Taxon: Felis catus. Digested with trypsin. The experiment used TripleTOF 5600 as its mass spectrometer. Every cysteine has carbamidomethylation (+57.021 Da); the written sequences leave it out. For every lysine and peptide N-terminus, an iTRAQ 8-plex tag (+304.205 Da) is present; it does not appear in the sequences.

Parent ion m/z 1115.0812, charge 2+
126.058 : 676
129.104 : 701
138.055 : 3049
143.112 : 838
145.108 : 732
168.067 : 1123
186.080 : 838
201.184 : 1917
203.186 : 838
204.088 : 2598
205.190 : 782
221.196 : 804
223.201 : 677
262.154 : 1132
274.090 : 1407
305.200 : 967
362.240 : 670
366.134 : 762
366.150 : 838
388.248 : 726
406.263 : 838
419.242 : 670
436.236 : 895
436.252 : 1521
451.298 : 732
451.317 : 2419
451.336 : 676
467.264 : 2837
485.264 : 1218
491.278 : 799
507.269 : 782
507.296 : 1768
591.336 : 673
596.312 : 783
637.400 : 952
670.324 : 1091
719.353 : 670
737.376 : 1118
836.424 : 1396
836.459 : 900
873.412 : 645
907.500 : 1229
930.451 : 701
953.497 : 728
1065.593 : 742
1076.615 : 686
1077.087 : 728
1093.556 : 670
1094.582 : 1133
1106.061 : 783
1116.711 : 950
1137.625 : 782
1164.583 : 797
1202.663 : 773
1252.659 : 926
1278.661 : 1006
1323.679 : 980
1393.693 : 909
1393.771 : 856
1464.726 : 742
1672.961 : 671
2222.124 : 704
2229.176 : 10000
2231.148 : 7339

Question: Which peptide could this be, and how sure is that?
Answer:
* MATEVAADALGEEWK [99%]

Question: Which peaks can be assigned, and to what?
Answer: precursor 2229.176, y1 451.317, b2 507.296, b1 436.252, b6 907.500, b4 737.376, y2 637.400, b5 836.459, b9 1164.583, precursor-H2O^2 1106.061, y6 1065.593, b8 1093.556

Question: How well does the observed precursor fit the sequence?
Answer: The deviation from the calculated m/z of 1115.0877 is -5.8 ppm.

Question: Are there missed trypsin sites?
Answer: No, none.

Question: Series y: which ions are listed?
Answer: y1, y2 and y6.